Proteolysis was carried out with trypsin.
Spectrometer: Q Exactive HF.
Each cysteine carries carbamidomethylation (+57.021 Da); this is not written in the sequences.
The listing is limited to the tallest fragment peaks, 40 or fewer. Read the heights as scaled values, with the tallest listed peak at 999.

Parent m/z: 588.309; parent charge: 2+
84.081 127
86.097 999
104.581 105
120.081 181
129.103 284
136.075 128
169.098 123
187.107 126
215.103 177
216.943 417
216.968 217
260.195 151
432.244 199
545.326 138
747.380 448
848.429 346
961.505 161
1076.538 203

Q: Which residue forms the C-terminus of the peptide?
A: It is lysine (K).

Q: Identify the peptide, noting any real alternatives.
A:
#1 VDLTSDIGDLK (0.99)

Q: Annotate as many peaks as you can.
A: 260.195 y_2; 432.244 y_4; 545.326 y_5; 747.380 y_7; 848.429 y_8; 961.505 y_9; 1076.538 y_10; 215.103 b_2; 129.103 y_1-H2O; 187.107 a_2; 84.081 immonium K-NH3; 86.097 immonium L/I

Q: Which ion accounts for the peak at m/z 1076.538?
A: The peak at m/z 1076.538 is y_10: the last 10 residues (DLTSDIGDLK), charge 1+.